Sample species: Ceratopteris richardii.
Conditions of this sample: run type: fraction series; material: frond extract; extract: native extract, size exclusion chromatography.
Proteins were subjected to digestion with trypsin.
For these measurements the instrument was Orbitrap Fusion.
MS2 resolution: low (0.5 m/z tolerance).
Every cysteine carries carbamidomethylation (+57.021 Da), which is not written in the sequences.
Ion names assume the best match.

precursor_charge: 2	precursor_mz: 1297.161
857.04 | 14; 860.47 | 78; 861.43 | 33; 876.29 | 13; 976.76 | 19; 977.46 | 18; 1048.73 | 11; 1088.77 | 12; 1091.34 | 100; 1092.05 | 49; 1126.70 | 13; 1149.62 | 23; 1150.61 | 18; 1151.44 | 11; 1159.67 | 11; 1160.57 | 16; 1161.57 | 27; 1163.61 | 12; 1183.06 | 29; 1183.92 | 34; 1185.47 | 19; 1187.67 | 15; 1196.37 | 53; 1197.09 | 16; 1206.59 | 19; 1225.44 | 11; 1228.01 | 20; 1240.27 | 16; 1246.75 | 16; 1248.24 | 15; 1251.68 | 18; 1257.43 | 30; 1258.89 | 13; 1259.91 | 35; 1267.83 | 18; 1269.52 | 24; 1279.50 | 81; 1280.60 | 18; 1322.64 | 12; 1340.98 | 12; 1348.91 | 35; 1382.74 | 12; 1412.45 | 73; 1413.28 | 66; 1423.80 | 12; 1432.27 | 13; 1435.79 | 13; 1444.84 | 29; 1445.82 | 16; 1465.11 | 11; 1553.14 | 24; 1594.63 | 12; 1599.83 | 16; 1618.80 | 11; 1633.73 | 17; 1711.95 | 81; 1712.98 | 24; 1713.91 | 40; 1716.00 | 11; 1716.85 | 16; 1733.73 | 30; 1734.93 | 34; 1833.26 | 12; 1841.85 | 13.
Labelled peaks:
y8 860.47
y10 1088.77
y11 1159.67
y14 1444.84
y17 1711.95
y21++ 1091.34
y23++ 1196.37
b11 1149.62
b12 1206.59
b16 1618.80
b17 1733.73
b17-NH3 1716.85
y8 M+1 861.43
b11 M+1 1150.61
y14 M+1 1445.82
y17 M+1 1712.98
Sequence: DSPLPQDEPGIGEVALDPIFLGASR (fairly confident)
Mods: none; Formula: C115H181N29O39; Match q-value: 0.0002; Residues whose order the peaks leave open: D1-S2, P3-L4, P5-E8, P9-I11, E13-V14, P18-R25